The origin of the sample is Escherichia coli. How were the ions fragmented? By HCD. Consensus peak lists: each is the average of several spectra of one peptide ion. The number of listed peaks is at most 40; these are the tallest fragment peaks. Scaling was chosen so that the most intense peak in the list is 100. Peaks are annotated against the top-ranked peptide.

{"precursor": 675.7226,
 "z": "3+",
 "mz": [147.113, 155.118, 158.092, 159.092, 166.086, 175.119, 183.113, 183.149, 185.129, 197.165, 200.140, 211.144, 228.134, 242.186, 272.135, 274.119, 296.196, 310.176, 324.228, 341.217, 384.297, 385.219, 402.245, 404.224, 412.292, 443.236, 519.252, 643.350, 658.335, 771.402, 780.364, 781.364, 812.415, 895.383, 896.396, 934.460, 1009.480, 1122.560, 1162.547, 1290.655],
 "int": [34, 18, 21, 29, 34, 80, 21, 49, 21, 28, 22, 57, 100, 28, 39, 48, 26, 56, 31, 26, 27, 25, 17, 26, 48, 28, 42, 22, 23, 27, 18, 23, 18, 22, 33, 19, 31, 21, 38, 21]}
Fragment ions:
147.113: y1
242.186: b2
296.196: b3-17
310.176: y2
324.228: PLI internal
384.297: a4
412.292: b4
771.402: y6
934.460: y7
1162.547: y9
1290.655: y10
Hits:
1. KLAVPLIKNNYGQYLYK (0.99)
Modified residues: none
Source protein: Glucose-1-phosphate thymidylyltransferase 1 (rfbA, P37744)
Location: 271-287
Species: Escherichia coli
Stretches of unproven order: K1-L2, A3-V4, P5-I7, G12-L15